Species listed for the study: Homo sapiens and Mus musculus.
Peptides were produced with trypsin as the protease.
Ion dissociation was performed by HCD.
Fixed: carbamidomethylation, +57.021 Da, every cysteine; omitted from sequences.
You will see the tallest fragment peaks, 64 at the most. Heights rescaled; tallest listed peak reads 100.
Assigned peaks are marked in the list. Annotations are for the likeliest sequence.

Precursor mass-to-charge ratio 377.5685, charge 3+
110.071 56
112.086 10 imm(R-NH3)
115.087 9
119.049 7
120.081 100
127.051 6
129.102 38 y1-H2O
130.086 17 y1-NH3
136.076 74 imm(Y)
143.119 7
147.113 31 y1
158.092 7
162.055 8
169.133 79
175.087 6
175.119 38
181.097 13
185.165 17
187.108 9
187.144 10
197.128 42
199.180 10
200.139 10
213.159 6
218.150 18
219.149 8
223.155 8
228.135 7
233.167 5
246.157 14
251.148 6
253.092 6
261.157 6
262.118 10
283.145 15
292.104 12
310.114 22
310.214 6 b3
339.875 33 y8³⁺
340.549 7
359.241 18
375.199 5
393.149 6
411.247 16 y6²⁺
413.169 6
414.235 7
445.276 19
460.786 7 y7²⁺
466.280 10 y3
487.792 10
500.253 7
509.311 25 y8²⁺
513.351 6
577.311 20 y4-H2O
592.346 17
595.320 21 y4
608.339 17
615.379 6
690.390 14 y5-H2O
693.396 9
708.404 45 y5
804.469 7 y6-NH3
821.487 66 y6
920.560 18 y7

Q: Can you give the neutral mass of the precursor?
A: By the relation M = (m/z − 1.00728) × 3, M is 1129.684 Da.

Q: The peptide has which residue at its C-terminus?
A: Lysine [K].

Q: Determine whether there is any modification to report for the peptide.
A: No, none to report.

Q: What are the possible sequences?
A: IPVIIERYK
Probability correct: 99%
Runners-up: none